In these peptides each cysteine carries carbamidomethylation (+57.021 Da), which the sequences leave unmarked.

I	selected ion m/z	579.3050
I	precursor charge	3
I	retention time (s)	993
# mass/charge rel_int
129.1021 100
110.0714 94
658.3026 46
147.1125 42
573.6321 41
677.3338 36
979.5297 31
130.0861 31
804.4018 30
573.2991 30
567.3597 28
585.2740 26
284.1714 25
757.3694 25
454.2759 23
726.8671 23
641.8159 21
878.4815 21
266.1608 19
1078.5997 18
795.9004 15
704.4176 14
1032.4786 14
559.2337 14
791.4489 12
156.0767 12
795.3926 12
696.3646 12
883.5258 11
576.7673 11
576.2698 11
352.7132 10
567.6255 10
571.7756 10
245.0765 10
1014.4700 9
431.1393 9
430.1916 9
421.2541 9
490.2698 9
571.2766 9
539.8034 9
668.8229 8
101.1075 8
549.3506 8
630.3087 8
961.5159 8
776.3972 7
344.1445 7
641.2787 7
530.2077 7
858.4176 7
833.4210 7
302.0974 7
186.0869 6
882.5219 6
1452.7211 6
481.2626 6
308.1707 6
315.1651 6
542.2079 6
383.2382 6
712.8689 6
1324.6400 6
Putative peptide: KGEDEVVTSSHLAVHK (confident)
Modifications: none
Formula: C74H122N22O26
Monoisotopic mass: 1734.8901 Da
Precursor mass error: +1.8 ppm
Share of listed intensity explained: 89%
Bond coverage: 14 of 15
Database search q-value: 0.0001
Source protein: Titin (TTN, Q8WZ42)
Residues: 19861-19876
Species: Homo sapiens
Precursor neutral mass: 1734.893 Da
Stretches of unproven order: G2-E3
Explained peaks: 101.1075 -> a1, 110.0714 -> imm(H), 129.1021 -> y1-H2O, 130.0861 -> y1-NH3, 147.1125 -> y1, 245.0765 -> internal ED, 266.1608 -> y2-H2O, 284.1714 -> y2, 302.0974 -> internal GED, 308.1707 -> internal AVH, 315.1651 -> b3, 344.1445 -> internal DEV, 352.7132 -> y6^2, 383.2382 -> y3, 421.2541 -> internal HLAV, 430.1916 -> b4, 431.1393 -> internal GEDE, 454.2759 -> y4, 481.2626 -> y9-H2O^2, 490.2698 -> y9^2, 539.8034 -> y10^2, 542.2079 -> b5-NH3, 559.2337 -> b5, 567.3597 -> y5, 573.2991 -> p-H2O^3, 573.6321 -> p-NH3^3, 576.2698 -> b11-H2O^2, 576.7673 -> b11-H2O^2+i, 585.2740 -> b11^2, 630.3087 -> a6, 641.2787 -> b6-NH3, 641.8159 -> b12^2, 658.3026 -> b6, 668.8229 -> b13-NH3^2, 677.3338 -> b13^2, 704.4176 -> y6, 726.8671 -> b14^2, 757.3694 -> b7, 791.4489 -> y7, 795.3926 -> b15^2, 795.9004 -> b15^2+i, 804.4018 -> y15^2, 858.4176 -> b8, 878.4815 -> y8, 961.5159 -> y9-H2O, 979.5297 -> y9, 1014.4700 -> b10-H2O, 1032.4786 -> b10, 1078.5997 -> y10, 1452.7211 -> b14

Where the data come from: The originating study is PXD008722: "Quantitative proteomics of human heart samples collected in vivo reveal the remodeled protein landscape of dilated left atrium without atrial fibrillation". Biological source: Homo sapiens. Sample details: material: right atrium biopsy; clinical group: mitral valve regurgitation; fraction: 9. Cleaved with trypsin. The mass spectrometer used was Q Exactive, with HCD as the fragmentation method.